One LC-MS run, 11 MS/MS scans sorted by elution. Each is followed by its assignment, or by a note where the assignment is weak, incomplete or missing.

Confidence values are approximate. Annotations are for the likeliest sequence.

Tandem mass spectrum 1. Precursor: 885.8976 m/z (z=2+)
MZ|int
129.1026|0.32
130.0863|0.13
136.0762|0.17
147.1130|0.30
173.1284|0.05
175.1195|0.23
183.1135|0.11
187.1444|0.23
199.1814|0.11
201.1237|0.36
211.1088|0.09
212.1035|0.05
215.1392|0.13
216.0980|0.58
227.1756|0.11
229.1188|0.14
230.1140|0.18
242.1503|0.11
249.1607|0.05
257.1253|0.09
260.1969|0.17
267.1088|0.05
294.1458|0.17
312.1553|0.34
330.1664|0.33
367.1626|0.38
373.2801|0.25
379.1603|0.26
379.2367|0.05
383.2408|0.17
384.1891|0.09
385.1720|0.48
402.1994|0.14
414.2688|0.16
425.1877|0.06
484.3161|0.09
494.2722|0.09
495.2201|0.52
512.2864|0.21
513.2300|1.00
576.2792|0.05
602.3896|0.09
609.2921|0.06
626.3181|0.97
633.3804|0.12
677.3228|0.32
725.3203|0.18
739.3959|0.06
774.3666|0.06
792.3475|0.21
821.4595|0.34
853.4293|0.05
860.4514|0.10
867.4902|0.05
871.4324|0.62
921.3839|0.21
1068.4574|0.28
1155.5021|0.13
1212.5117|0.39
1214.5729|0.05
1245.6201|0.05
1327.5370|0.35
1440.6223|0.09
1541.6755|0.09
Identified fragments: y11 (1212.5117), a2 (201.1237), y12 (1327.5370), b3-H2O (312.1553), b3 (330.1664), y6 (677.3228), y9 (1068.4574), y1 (175.1195), y7 (792.3475), y8 (921.3839), b2 (229.1188), y10 (1155.5021), b2-H2O (211.1088), y14 (1541.6755), y13 (1440.6223), y5 (576.2792)
What it could be: {"EVTLDGSFEDTGNTER selected as M+1": "99%"}

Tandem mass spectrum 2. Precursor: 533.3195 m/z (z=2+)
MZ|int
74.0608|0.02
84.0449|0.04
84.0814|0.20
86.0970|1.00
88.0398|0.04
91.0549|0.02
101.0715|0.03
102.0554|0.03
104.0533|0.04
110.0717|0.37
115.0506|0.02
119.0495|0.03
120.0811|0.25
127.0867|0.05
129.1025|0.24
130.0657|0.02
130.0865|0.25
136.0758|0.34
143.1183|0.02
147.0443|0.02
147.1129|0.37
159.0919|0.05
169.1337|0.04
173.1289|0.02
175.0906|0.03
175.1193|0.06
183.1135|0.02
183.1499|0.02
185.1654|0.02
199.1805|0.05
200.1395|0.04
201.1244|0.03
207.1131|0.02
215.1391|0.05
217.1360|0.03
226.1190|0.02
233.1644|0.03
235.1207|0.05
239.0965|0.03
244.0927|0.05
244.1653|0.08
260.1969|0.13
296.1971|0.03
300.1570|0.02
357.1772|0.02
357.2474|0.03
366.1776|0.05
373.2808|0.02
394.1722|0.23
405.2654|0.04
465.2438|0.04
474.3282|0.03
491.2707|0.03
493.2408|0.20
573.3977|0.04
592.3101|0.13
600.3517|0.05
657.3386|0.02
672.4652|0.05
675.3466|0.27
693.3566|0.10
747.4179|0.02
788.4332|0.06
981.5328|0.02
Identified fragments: L/I immonium (86.0970), H immonium (110.0717), y1 (147.1129), b6-H2O (675.3466), y1-NH3 (130.0865), y1-H2O (129.1025), b3 (394.1722), K-NH3 immonium (84.0814), b4 (493.2408), y2 (260.1969), b5 (592.3101), b6 (693.3566), b7-H2O (788.4332), int(TI) (215.1391), a3 (366.1776), y6 (672.4652), y5 (573.3977), D immonium (88.0398), y7²⁺ (405.2654), a4 (465.2438), int(VT) (201.1244), y4 (474.3282), int(VT-H2O) (183.1135), int(VT-CO) (173.1289), T immonium (74.0608), y3 (373.2808)
What it could be: {"[+27.9949]-LDHVVTIIK": "90%"}

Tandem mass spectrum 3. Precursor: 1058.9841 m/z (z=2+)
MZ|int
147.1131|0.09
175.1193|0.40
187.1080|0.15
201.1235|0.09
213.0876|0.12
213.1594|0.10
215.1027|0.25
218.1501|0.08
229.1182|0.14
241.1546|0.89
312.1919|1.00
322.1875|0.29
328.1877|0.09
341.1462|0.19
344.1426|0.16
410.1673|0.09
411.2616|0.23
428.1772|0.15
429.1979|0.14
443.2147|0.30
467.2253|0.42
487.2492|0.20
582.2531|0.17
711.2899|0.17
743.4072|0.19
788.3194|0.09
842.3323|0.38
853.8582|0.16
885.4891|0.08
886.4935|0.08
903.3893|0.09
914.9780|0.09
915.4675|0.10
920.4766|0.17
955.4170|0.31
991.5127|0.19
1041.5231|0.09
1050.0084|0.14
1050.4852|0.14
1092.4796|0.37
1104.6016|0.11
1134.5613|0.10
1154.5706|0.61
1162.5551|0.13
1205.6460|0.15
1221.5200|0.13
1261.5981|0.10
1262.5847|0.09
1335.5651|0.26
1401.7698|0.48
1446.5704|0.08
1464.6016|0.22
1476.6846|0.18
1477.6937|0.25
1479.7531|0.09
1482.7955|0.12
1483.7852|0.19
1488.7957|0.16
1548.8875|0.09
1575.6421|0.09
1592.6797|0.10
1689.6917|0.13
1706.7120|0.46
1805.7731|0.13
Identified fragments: b3 (312.1919), b2 (241.1546), y13 (1706.7120), y3 (467.2253), y1 (175.1193), y6 (842.3323), y8 (1092.4796), y7 (955.4170), y10 (1335.5651), b4 (411.2616), y11 (1464.6016), y4 (582.2531), y5 (711.2899), y13²⁺ (853.8582), b10 (1162.5551), y13-NH3 (1689.6917), y14 (1805.7731), y9 (1221.5200), a10 (1134.5613), y12 (1592.6797), a2 (213.1594), y12-NH3 (1575.6421), y14²⁺ (903.3893), y12-NH3²⁺ (788.3194)
What it could be: {"[+27.9949]-VLAVNQENEHLMEDYER": "85%"}

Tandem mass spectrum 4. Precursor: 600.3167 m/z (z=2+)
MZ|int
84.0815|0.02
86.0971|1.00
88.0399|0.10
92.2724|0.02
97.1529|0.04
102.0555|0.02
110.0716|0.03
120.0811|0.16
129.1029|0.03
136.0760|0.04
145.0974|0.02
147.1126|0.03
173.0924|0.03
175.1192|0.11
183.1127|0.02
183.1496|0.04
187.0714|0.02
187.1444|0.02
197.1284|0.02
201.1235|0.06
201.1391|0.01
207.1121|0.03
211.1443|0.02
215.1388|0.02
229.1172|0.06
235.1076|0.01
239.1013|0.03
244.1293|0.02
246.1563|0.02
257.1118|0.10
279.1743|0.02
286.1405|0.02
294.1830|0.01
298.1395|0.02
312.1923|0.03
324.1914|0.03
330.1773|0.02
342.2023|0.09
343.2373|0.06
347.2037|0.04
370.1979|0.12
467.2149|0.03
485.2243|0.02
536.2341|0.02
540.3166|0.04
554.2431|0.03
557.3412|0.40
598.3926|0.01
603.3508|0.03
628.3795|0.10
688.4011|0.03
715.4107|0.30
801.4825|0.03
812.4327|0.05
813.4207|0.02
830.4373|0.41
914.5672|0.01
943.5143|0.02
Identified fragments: L/I immonium (86.0971), y8 (830.4373), y5 (557.3412), y7 (715.4107), b3 (370.1979), y1 (175.1192), D immonium (88.0399), b2 (257.1118), y6 (628.3795), a3 (342.2023), a2 (229.1172), y8-H2O (812.4327), y5-NH3 (540.3166), y3 (347.2037), int(PI-CO) (183.1496), b4-H2O (467.2149), int(PIT) (312.1923), int(TA) (173.0924), b5-H2O (554.2431), b2-H2O (239.1013), y3-NH3 (330.1773), y2 (246.1563), b4 (485.2243), int(IT-CO) (187.1444), int(PI) (211.1443), y9 (943.5143), int(IT-H2O) (197.1284), int(TA-CO) (145.0974), int(IT) (215.1388), y5²⁺ (279.1743), int(PIT-H2O) (294.1830)
What it could be: {"[+27.9949]-LDIDSAPITAR": "85%"}

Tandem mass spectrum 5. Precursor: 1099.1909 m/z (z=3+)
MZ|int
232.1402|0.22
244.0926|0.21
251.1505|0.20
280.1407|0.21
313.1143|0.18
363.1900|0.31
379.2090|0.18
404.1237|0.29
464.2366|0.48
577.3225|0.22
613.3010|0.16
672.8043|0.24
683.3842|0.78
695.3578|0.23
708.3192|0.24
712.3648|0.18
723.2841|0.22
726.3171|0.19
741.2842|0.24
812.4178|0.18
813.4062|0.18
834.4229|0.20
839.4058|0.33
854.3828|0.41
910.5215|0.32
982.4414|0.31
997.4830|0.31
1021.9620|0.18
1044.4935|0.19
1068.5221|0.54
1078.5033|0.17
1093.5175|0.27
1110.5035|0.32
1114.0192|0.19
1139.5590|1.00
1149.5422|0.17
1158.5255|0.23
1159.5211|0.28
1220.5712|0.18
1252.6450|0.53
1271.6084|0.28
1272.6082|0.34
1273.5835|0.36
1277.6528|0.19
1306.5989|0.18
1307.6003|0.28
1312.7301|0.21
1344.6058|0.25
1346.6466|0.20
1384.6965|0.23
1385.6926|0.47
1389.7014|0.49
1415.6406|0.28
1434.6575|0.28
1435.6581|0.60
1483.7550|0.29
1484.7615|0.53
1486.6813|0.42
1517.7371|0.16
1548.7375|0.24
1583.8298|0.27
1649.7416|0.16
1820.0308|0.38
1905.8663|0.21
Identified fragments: y10 (1139.5590), y9 (1068.5221), y11 (1252.6450), y12 (1389.7014), y4 (464.2366), b13 (1486.6813), b7 (854.3828), b9 (1110.5035), y3 (363.1900), b8 (982.4414), y8 (997.4830), b3 (404.1237), b12 (1415.6406), b11 (1344.6058), b12²⁺ (708.3192), b11²⁺ (672.8043), y12²⁺ (695.3578), y5 (577.3225), b6-H2O (723.2841), b2 (244.0926), b16 (1905.8663), y7 (834.4229), int(HL) (251.1505), b19²⁺ (1114.0192), int(HLQ) (379.2090), b17²⁺ (1021.9620), b20²⁺ (1149.5422), b18²⁺ (1078.5033), b14 (1649.7416)
What it could be: {"DQC[+57.0215]LSHLQQYAAAYQQHLAAYEQLTSEK selected as M+1": "99%"}

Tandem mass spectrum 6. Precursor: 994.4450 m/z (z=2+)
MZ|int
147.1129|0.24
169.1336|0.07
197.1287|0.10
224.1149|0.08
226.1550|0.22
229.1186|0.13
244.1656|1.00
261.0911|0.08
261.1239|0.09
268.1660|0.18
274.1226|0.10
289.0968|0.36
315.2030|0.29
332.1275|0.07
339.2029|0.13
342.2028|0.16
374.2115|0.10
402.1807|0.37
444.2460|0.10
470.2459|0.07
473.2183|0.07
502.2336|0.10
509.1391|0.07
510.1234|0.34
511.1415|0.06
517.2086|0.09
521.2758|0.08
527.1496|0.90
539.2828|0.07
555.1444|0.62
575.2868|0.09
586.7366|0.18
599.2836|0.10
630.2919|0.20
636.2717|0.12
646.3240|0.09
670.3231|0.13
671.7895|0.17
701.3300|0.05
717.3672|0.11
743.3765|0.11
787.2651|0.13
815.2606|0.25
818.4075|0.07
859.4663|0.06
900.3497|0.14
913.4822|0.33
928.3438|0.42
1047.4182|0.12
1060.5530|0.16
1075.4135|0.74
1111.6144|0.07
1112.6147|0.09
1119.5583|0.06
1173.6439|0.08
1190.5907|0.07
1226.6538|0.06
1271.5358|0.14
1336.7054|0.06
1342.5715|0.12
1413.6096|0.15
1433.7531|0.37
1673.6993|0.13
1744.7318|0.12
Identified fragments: y2 (244.1656), a4 (527.1496), b8 (1075.4135), b4 (555.1444), b7 (928.3438), y13 (1433.7531), y9 (913.4822), y3 (315.2030), b6 (815.2606), y1 (147.1129), y2-H2O (226.1550), int(PVA) (268.1660), b9²⁺ (586.7366), b11²⁺ (671.7895), y10 (1060.5530), b12 (1413.6096), a7 (900.3497), b10 (1271.5358), a6 (787.2651), b14 (1673.6993), int(PVAA) (339.2029), a8 (1047.4182), b11 (1342.5715), b15 (1744.7318), b10²⁺ (636.2717), y7 (717.3672), int(PV) (197.1287), y4 (444.2460), int(AAM) (274.1226), int(PVAAME) (599.2836), int(PY) (261.1239), y6 (646.3240), y5 (575.2868), int(ME) (261.0911), int(PYLF) (521.2758), y11 (1173.6439), int(PVAAM) (470.2459), int(AME) (332.1275), int(PV-CO) (169.1336), y12 (1336.7054)
What it could be: {"C[+39.9949]C[+57.0215]NHPYLFPVAAMEAPK": "70%"}

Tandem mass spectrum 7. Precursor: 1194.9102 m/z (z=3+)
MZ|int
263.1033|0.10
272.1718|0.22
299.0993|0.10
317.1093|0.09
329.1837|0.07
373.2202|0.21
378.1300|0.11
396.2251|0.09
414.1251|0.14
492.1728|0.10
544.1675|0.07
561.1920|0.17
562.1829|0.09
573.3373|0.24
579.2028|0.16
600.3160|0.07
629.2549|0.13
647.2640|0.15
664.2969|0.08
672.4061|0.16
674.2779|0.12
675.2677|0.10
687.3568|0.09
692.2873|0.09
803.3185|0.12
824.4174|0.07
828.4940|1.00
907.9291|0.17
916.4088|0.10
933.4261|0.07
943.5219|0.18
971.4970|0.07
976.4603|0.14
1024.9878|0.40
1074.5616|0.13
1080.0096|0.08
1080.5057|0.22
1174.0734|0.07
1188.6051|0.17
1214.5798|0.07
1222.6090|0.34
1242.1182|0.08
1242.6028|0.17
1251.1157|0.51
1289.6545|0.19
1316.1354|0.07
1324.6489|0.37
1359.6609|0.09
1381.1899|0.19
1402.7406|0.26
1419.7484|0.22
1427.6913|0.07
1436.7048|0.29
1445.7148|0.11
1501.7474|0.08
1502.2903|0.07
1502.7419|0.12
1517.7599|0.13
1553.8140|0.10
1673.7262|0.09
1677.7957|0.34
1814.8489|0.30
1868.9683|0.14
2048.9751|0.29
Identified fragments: y8 (828.4940), y23²⁺ (1251.1157), y18²⁺ (1024.9878), y24²⁺ (1324.6489), y15 (1677.7957), y22²⁺ (1222.6090), y16 (1814.8489), y26-NH3²⁺ (1436.7048), y18 (2048.9751), y13 (1402.7406), y5 (573.3373), b9 (1080.5057), y2 (272.1718), y3 (373.2202), y12 (1289.6545), y25²⁺ (1381.1899), y9 (943.5219), y23-NH3²⁺ (1242.6028), y11 (1188.6051), b5-H2O (561.1920), y16²⁺ (907.9291), y6 (672.4061), b5 (579.2028), y17²⁺ (976.4603), y10 (1074.5616), y14 (1517.7599), b6-H2O (674.2779), b7-NH3 (803.3185), b3 (378.1300), b4 (492.1728), int(DNS-H2O) (299.0993), b2 (263.1033), b6-NH3 (675.2677), b8-NH3 (916.4088), int(DNS) (317.1093), b6 (692.2873), b5-NH3 (562.1829), int(PGIQ) (396.2251), y27²⁺ (1501.7474), a6 (664.2969), y19-H2O²⁺ (1080.0096), y24-NH3²⁺ (1316.1354), y21²⁺ (1174.0734), b8 (933.4261), int(SIQ) (329.1837)
What it could be: {"FDDNSIQLFGPGIQPHHC[+57.0215]DLTNMDGVVTVTPR selected as M+2": "99%"}

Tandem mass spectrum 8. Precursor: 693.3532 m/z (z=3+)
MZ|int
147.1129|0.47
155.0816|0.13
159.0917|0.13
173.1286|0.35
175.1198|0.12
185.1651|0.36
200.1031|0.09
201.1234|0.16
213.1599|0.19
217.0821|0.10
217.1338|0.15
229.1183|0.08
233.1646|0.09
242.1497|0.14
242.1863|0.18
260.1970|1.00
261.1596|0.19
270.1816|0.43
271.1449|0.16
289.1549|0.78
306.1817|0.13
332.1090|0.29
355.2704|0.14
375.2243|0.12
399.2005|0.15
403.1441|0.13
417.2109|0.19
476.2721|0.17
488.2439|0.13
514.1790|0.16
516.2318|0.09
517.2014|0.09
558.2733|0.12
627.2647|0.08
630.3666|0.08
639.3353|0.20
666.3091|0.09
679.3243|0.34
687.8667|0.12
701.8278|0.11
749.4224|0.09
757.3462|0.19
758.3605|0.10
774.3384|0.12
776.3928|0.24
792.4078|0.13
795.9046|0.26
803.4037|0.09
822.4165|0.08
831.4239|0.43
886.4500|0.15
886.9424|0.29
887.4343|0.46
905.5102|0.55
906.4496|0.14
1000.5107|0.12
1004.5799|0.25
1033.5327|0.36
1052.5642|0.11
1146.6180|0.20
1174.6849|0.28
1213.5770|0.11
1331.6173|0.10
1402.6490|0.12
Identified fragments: y2 (260.1970), b2 (289.1549), y1 (147.1129), y7-H2O (887.4343), y14²⁺ (831.4239), y8 (1033.5327), int(SED) (332.1090), y15-NH3²⁺ (886.9424), y13²⁺ (795.9046), y6 (776.3928), y9 (1146.6180), y5 (639.3353), a2 (261.1596), b3 (417.2109), y2-H2O (242.1863), y4 (476.2721), b2-H2O (271.1449), int(DL-CO) (201.1234), b3-H2O (399.2005), y15-H2O²⁺ (886.4500), int(LQ) (242.1497), int(LLK) (355.2704), int(ASED) (403.1441), y3 (375.2243), y11²⁺ (687.8667), int(SE) (217.0821), int(HYTD) (517.2014), int(QA) (200.1031), y14-H2O²⁺ (822.4165), int(DL) (229.1183)
What it could be: {"[+27.9949]-FLQASEDLLKEHYTDLK": "85%"}

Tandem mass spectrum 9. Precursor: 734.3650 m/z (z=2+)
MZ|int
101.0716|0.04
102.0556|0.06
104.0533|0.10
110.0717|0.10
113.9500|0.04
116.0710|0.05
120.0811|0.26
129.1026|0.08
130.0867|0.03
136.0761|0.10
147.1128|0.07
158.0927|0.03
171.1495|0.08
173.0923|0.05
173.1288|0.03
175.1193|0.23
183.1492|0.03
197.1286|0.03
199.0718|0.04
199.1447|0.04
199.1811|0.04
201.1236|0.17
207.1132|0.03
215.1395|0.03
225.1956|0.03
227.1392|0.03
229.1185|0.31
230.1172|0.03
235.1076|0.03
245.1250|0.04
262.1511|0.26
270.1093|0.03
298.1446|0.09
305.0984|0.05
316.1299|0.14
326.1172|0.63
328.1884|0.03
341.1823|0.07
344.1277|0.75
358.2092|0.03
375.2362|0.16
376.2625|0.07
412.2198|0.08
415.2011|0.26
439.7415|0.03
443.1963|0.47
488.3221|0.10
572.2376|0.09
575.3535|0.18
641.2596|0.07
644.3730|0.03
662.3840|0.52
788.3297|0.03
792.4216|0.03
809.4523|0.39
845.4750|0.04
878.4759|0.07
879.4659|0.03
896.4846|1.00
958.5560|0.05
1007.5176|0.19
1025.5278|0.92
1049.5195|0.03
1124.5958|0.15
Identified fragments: y8 (896.4846), y9 (1025.5278), b3 (344.1277), b3-H2O (326.1172), y6 (662.3840), b4 (443.1963), y7 (809.4523), int(VE) (229.1185), y2 (262.1511), F immonium (120.0811), a4 (415.2011), y1 (175.1193), y9-H2O (1007.5176), y5 (575.3535), int(TV) (201.1236), y3 (375.2362), y10 (1124.5958), a3 (316.1299), y4 (488.3221), b5 (572.2376), int(VV-CO) (171.1495), b6-H2O (641.2596), y8-H2O (878.4759), E immonium (102.0556), int(VV) (199.1447), y2-NH3 (245.1250), y7-NH3 (792.4216), y3-NH3 (358.2092), int(SF) (235.1076), int(SF-CO) (207.1132), y8-NH3 (879.4659), y1-NH3 (158.0927), y8-H2O²⁺ (439.7415), y6-H2O (644.3730), int(TV-CO) (173.1288), b7-H2O (788.3297), int(VVE) (328.1884)
What it could be: {"C[+39.9949]TVVESFSSLLSR": "70%"}

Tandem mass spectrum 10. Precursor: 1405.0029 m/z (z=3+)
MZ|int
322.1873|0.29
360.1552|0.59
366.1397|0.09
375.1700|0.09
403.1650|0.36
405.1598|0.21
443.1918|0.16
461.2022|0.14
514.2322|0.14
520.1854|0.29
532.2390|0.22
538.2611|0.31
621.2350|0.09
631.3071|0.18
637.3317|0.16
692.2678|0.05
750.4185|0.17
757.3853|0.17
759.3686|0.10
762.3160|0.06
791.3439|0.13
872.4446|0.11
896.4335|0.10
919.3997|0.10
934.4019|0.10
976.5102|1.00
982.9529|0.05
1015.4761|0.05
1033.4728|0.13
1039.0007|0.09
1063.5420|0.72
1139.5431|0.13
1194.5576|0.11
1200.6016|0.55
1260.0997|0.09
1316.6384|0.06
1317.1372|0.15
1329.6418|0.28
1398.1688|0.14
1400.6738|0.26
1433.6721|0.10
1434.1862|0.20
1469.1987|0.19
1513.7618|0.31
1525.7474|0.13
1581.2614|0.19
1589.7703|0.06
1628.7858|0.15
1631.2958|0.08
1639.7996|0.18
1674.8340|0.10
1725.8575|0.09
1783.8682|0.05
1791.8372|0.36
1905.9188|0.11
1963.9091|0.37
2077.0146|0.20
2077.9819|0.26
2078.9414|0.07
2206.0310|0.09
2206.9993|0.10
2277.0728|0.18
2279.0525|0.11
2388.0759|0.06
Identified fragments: y8 (976.5102), y9 (1063.5420), int(PFD) (360.1552), y10 (1200.6016), y17 (1963.9091), b3 (403.1650), y15 (1791.8372), y13 (1513.7618), y4 (538.2611), int(C[+57.0215]PFD) (520.1854), y2 (322.1873), y11 (1329.6418), y12 (1400.6738), int(PFDTA) (532.2390), int(C[+57.0215]PF) (405.1598), y25²⁺+i (1434.1862), y18 (2077.0146), y26²⁺ (1469.1987), y28-NH3²⁺ (1581.2614), int(PFDTAV) (631.3071), y20 (2277.0728), y13²⁺ (757.3853), y6 (750.4185), y5 (637.3317), y23²⁺+i (1317.1372), y14 (1628.7858), y24²⁺ (1398.1688), int(PFDT) (461.2022), b9 (1033.4728), y27²⁺ (1525.7474), y21-NH3²⁺ (1194.5576), b8 (934.4019), y15²⁺ (896.4335), y30²⁺ (1674.8340), y25²⁺ (1433.6721), y19 (2206.0310), y18²⁺ (1039.0007), a3 (375.1700), y21-NH3 (2388.0759), y23²⁺ (1316.6384), y28²⁺ (1589.7703), b6 (762.3160)
What it could be: {"LEC[+57.0215]PFDTAVQLAAYNLQAELGDYDLAEHSPELVSEFR selected as M+2": "95%", "LEC[+57.0215]PFDTAVQ[+0.9840]LAAYNLQAELGDYDLAEHSPELVSEFR selected as M+1": "5%"}

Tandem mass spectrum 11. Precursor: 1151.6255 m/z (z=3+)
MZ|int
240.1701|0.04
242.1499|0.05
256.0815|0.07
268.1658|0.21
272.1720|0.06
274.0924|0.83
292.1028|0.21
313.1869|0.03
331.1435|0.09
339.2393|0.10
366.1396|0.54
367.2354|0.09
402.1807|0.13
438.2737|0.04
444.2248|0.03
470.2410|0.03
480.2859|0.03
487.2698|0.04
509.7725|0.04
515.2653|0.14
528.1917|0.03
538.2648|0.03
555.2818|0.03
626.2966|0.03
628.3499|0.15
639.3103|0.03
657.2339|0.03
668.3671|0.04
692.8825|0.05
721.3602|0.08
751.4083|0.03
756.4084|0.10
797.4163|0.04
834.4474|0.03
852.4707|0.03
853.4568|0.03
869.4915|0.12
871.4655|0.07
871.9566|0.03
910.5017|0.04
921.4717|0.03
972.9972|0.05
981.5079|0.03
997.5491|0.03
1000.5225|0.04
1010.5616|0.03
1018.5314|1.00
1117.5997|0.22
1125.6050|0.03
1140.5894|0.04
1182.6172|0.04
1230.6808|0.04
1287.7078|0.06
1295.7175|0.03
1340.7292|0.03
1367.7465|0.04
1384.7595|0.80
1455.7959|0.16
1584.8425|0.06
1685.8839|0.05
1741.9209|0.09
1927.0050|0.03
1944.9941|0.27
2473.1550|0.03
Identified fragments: y10 (1018.5314), y14 (1384.7595), y11 (1117.5997), int(PGL) (268.1658), y15 (1455.7959), b6 (628.3499), b5 (515.2653), b4 (402.1807), b8 (869.4915), b7 (756.4084), int(PGLV) (367.2354), b3 (331.1435), y7 (721.3602), y13 (1287.7078), y16 (1584.8425), y2 (272.1720), y17 (1685.8839), y14²⁺ (692.8825), int(LQ) (242.1499), y10-H2O (1000.5225), a5 (487.2698), y10²⁺ (509.7725), y12 (1230.6808), b9 (997.5491), b8-NH3 (852.4707), b12 (1295.7175), int(QAL) (313.1869), b10 (1125.6050), int(MQAL) (444.2248), y9 (921.4717), y8 (834.4474)
What it could be: {"AMQALLQIQQGLQTLQTEAPGLVPSLGSFGTPR selected as M+2": "98%"}

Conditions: The sample analysed here came from Mus musculus. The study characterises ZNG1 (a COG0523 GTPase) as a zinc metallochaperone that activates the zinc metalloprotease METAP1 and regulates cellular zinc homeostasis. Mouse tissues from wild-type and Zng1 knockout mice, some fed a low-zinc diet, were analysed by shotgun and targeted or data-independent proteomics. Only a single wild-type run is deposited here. Sample details: genotype: wild type. Proteins were digested with trypsin. The data were collected using HCD fragmentation.